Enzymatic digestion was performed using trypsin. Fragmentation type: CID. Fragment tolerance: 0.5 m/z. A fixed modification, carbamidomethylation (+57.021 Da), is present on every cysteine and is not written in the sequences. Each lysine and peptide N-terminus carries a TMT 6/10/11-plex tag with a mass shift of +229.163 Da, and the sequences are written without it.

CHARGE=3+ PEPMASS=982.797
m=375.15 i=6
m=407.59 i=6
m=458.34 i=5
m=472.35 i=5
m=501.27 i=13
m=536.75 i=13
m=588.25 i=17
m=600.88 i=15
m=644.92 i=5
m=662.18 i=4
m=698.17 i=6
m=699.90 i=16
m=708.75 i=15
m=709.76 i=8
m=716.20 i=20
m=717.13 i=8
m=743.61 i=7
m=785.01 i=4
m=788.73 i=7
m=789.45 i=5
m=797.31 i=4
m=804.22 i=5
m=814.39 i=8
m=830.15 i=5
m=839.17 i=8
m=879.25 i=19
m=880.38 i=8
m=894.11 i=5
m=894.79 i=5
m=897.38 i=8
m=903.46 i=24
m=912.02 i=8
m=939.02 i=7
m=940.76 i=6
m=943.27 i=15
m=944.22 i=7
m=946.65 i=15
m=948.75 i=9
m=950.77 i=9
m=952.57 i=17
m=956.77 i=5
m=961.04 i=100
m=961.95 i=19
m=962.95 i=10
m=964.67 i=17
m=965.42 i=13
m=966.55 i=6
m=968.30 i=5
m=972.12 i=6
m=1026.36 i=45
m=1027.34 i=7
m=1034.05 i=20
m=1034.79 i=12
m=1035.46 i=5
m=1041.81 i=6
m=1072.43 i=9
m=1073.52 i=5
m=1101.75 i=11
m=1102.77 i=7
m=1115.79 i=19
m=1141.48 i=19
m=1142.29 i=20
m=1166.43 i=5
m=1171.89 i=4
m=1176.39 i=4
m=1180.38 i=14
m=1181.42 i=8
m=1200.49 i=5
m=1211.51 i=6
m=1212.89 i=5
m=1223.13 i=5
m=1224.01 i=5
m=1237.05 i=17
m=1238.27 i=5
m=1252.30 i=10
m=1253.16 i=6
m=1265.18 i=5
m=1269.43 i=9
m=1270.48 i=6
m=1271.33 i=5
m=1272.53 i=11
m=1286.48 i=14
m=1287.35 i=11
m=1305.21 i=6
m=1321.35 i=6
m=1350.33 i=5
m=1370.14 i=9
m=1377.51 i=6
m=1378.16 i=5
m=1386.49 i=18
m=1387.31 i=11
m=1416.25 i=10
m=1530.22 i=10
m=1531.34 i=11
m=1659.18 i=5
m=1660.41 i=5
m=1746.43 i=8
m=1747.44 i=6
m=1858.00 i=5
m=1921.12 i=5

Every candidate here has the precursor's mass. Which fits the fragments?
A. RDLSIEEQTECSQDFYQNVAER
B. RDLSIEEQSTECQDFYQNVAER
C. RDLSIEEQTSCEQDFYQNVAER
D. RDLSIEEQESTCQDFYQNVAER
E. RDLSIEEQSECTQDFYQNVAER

RDLSIEEQSECTQDFYQNVAER, candidate E.

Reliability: confident, 99%
Explained peaks: 375.15 y3 | 407.59 b5(2+) | 472.35 b6(2+) | 501.27 b2 | 536.75 b7(2+) | 588.25 y5 | 600.88 b8(2+) | 698.17 y6-H2O | 708.75 b10(2+) | 716.20 y6 | 717.13 y6 M+1 | 788.73 b11(2+) | 797.31 b5-NH3 | 814.39 b5 | 879.25 y7 | 880.38 y7 M+1 | 903.46 b13(2+) | 943.27 b6 | 944.22 b6 M+1 | 961.04 b14(2+) | 1026.36 y8 | 1027.34 y8 M+1 | 1034.79 b15(2+) | 1072.43 b7 | 1073.52 b7 M+1 | 1115.79 b16(2+) | 1141.48 y9 | 1180.38 b17(2+) | 1200.49 b8 | 1237.05 b18(2+) | 1269.43 y10 | 1286.48 b19(2+) | 1386.49 b21(2+)